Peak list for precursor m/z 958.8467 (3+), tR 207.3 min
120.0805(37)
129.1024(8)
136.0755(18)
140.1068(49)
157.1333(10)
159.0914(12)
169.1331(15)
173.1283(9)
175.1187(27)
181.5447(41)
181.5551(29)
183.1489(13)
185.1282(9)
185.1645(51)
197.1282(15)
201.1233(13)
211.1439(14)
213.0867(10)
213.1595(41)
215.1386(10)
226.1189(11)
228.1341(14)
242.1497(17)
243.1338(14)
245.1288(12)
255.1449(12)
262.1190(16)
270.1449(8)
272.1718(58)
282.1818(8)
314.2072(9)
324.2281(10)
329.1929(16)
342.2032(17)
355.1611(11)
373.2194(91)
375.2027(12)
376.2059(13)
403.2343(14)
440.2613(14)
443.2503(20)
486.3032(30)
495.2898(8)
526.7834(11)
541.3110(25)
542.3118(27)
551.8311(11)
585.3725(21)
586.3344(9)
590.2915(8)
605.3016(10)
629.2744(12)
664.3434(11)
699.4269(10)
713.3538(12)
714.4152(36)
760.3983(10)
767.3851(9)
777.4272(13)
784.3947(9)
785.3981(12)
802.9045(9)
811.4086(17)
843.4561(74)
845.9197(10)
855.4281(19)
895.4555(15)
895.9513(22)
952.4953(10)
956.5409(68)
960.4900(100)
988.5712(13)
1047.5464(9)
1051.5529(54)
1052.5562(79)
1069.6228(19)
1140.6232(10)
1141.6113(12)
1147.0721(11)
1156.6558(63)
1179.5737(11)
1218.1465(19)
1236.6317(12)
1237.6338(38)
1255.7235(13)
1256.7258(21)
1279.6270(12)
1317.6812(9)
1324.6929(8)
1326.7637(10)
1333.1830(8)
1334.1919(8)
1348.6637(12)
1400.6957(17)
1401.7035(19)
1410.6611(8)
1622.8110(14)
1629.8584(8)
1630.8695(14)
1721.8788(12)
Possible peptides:
- FAK[Carbamidomethyl]NFLPILFNLYGQPVAAGDTPAPR (prob. 25%)
- [Carbamidomethyl]-FAKNFLPILFNLYGQPVAAGDTPAPR (prob. 15%)
- something else (prob. 60%)
These differ only in where the modification sits.
Precursor neutral mass: 2873.518 Da
Assigned peaks (best match): Imm-F 120.0805, Imm-Y 136.0755, y1 175.1187, y2-NH3 255.1449, y2 272.1718, y4 440.2613, y5 541.3110, y7 713.3538, y8 784.3947, y9 855.4281, y11 1051.5529, b22^2 1218.1465, y13 1236.6317

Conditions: The study's record names Escherichia coli and Homo sapiens. Sample conditions: strain: A549; material: cells; treatment: 4% formaldehyde fixation; dose: 1 mM labeling reagent; time: 30 min labeling; medium: Ham's F-12K with 10% FBS. The protease used was trypsin. The measurements used Orbitrap Eclipse as the mass spectrometer and HCD for fragmentation.